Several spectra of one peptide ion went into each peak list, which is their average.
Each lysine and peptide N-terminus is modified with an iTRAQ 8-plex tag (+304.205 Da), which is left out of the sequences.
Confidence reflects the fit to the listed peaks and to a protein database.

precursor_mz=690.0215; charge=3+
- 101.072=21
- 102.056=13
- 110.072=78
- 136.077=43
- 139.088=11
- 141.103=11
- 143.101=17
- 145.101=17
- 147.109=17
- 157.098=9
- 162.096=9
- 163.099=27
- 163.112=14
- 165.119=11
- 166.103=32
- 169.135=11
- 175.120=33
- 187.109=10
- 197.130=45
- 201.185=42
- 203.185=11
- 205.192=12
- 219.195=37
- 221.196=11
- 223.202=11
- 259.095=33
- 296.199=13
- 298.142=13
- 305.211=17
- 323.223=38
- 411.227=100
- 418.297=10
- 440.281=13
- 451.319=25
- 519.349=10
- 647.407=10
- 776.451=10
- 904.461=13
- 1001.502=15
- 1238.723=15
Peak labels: 101.072 is imm(Q) | 102.056 is imm(E) | 136.077 is imm(Y) | 175.120 is y1 | 305.211 is cleaved tag | 519.349 is b2 | 647.407 is b3 | 776.451 is b4 | 1001.502 is y9
Suggested sequence: TLQEQYPN(deam)DTDLLGR, 90%
Elemental formula: C82[13C]7H142N23[15N]O32
Monoisotopic mass: 2067.0427 Da
Intensity explained: 19%
Bond coverage: 5 of 14
Protein: Glycogen phosphorylase (glgP, P0AC86)
Protein's organism: Escherichia coli

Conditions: Sample: Escherichia coli. Which fragmentation method? HCD.